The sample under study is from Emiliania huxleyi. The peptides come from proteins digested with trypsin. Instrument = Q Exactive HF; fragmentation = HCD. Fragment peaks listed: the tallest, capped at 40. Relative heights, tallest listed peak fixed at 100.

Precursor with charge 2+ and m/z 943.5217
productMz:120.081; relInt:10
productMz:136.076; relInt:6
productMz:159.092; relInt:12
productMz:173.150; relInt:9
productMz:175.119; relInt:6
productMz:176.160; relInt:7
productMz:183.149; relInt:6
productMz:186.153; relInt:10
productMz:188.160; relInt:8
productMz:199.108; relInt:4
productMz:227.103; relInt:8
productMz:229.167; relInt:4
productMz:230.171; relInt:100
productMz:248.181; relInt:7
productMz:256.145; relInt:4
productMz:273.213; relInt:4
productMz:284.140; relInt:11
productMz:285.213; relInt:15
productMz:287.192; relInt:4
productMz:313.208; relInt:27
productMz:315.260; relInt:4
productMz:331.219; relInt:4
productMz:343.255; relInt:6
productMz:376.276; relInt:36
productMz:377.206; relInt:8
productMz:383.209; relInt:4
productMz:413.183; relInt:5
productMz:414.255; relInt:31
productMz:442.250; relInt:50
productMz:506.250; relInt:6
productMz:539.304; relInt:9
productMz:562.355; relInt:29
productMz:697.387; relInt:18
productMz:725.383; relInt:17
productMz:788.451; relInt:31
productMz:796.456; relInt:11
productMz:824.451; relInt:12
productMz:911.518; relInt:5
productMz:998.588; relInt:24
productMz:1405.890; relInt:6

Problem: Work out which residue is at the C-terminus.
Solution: Lysine, written K.

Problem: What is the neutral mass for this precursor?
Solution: 1885.029 Da, which is the difference m/z − 1.00728 multiplied by 2.

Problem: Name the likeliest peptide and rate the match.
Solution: (+229.16)-M(+15.99)EPWVPLPEWK(+229.16)
ID confidence: 99%

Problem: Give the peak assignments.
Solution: 376.276 is y1; 562.355 is y2; 788.451 is y4; 998.588 is y6; 377.206 is b1; 506.250 is b2; 442.250 is b2-CH4SO; 539.304 is b3-CH4SO; 725.383 is b4-CH4SO; 824.451 is b5-CH4SO; 911.518 is precursor-CH4SO^2+; 383.209 is int(PWV); 413.183 is int(EPW); 159.092 is imm. W; 230.171 is cleaved tag

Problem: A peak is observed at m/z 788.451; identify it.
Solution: m/z 788.451 corresponds to y4, i.e. the last 4 residues (PEWK), charge 1+.

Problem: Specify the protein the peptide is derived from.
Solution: Ferredoxin-sulfite reductase (SIR1, R1BJR7), residues 438 to 448 (other genes whose proteins hold it: 2).